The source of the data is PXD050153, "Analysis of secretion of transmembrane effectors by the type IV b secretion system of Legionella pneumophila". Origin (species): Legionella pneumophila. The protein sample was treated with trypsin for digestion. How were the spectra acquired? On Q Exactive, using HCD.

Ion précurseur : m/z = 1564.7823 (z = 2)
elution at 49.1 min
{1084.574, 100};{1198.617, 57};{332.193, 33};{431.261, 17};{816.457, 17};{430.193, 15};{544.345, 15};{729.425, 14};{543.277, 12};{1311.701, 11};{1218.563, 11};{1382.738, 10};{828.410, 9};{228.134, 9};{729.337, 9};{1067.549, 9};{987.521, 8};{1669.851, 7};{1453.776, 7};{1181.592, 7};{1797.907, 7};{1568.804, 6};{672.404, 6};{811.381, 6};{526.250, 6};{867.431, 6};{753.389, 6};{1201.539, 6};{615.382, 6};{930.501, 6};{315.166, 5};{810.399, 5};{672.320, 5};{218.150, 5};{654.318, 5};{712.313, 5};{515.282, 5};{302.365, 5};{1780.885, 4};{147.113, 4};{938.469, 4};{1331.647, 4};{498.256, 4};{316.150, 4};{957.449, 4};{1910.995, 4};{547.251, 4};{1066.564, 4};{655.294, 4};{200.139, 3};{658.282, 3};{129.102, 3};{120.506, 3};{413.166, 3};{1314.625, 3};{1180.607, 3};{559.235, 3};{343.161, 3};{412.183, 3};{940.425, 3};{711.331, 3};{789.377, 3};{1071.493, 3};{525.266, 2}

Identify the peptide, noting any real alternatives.
SDLNIEGVENFIQTDAAINPGNSGGALVNAK
How sure: 99%

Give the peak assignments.
* 129.102 = y(1)-H2O
* 147.113 = y(1)
* 200.139 = y(2)-H2O
* 218.150 = y(2)
* 228.134 = internal-LN
* 315.166 = y(3)-NH3
* 316.150 = b(3)
* 332.193 = y(3)
* 343.161 = internal-DLN
* 412.183 = b(4)-H2O
* 413.166 = b(4)-NH3
* 430.193 = b(4)
* 431.261 = y(4)
* 515.282 = a(5)
* 525.266 = b(5)-H2O
* 526.250 = b(5)-NH3
* 543.277 = b(5)
* 544.345 = y(5)
* 615.382 = y(6)
* 655.294 = b(6)-NH3
* 672.320 = b(6)
* 672.404 = y(7)
* 711.331 = b(7)-H2O
* 712.313 = b(7)-NH3
* 729.337 = b(7)
* 729.425 = y(8)
* 810.399 = b(8)-H2O
* 811.381 = b(8)-NH3
* 816.457 = y(9)
* 828.410 = b(8)
* 930.501 = y(10)
* 940.425 = b(9)-NH3
* 957.449 = b(9)
* 987.521 = y(11)
* 1066.564 = y(12)-H2O
* 1067.549 = y(12)-NH3
* 1071.493 = b(10)
* 1084.574 = y(12)
* 1180.607 = y(13)-H2O
* 1181.592 = y(13)-NH3
* 1198.617 = y(13)
* 1201.539 = b(11)-NH3
* 1218.563 = b(11)
* 1311.701 = y(14)
* 1314.625 = b(12)-NH3
* 1331.647 = b(12)
* 1382.738 = y(15)
* 1453.776 = y(16)
* 1568.804 = y(17)
* 1669.851 = y(18)
* 1780.885 = y(19)-NH3
* 1797.907 = y(19)
* 1910.995 = y(20)